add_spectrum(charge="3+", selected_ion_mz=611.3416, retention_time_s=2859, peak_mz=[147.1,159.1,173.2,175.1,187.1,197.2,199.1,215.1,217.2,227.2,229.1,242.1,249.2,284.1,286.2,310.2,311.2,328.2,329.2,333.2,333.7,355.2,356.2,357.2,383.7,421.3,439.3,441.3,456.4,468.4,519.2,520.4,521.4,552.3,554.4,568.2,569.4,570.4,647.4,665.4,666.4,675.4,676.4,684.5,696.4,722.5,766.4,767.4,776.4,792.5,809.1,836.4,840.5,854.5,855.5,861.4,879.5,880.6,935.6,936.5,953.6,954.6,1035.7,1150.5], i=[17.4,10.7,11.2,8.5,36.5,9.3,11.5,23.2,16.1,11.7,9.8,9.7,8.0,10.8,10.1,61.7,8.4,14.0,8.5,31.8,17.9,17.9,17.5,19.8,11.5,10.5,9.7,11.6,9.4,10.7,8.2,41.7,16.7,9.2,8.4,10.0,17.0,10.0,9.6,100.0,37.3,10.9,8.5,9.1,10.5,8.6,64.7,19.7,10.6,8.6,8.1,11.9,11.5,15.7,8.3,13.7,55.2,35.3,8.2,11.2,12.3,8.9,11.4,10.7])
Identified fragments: 665.4 -> y5, 766.4 -> y6, 310.2 -> y2, 879.5 -> y7, 666.4 -> y5 isotope, 187.1 -> a2, 880.6 -> y7 isotope, 333.2 -> y5++, 215.1 -> b2, 767.4 -> y6 isotope, 147.1 -> y1, 569.4 -> b5, 854.5 -> b8, 328.2 -> b3, 953.6 -> b9, 441.3 -> b4, 383.7 -> y6++, 1035.7 -> y9, 468.4 -> b9-H2O++, 1150.5 -> y10, 421.3 -> y3-H2O, 696.4 -> y12++, 568.2 -> y4, 439.3 -> y3, 954.6 -> b9 isotope, 855.5 -> b8 isotope, 935.6 -> b9-H2O
Suggested sequence: ITLLQLDGVLTPEEYK
Confidence: 99%
Calculated mass: 1830.9979 Da
Error: +2.8 ppm
Bond coverage: 14 of 15
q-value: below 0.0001
From protein: Exosome complex component Rrp41 (rrp41, A9A5C9)
Residues: 198-213
Organism: Nitrosopumilus maritimus
Order not shown by the fragments: I1-T2

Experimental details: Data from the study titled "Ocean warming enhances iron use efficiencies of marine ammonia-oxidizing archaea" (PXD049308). The sample was prepared from Nitrosopumilus maritimus SCM1. The sample: strain: SCM1; material: whole cells; medium: trace metal clean medium with 1 mM ammonia. For digestion, trypsin was used. Source instrument: Orbitrap Fusion. MS2 resolution: low (0.5 m/z tolerance).